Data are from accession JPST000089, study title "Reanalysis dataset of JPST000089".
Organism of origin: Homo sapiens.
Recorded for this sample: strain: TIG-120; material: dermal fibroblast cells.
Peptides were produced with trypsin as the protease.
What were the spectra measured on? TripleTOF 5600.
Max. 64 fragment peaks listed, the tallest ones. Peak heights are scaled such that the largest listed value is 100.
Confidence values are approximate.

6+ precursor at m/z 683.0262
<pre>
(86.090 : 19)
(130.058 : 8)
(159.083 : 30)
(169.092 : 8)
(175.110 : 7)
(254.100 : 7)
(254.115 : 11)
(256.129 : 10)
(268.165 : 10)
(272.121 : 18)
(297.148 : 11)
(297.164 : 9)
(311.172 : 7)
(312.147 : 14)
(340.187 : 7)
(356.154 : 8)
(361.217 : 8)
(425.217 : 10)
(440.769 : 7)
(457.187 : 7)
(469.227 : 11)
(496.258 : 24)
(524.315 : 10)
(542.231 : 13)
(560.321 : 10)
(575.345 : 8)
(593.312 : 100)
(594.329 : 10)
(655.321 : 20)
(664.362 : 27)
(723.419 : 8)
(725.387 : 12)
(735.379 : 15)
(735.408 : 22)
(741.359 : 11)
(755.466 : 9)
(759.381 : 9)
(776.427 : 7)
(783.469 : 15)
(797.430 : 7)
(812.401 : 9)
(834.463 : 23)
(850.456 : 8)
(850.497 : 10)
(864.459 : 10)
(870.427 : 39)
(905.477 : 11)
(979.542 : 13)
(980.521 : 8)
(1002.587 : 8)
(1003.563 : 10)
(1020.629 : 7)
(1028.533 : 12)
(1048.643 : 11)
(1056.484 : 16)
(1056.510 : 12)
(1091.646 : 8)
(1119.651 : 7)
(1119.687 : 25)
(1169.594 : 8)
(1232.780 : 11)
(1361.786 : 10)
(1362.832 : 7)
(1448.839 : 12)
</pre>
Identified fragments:
y5	593.312
b7	870.427
y6	664.362
y4	496.258
y8	834.463
b5	655.321
b8	1056.484
y7	735.379
int(PEEW)	542.231
b4	469.227
y5++	297.148
y9	905.477
int(SPA)	256.129
int(PAV)	268.165
y3	425.217
b9	1169.594
int(PEE)	356.154
int(AAPA)	311.172
b3	340.187
Best candidate: LPEEWSQWLGGSSWPGYVRPLPPAAIESPAVAAPAYSR
How sure: strong, 90%
Not ruled out: none
Modifications: none
Chemical formula: C191H278N48O53
Explained intensity: 43%
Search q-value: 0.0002
Protein match: Heat shock protein beta-1 (HSPB1, P04792)
Residues: 38-75
Observed mass: 4092.114 Da
Order taken from the database: L1-E3, S6-Q7, G10-P29, Y36-R38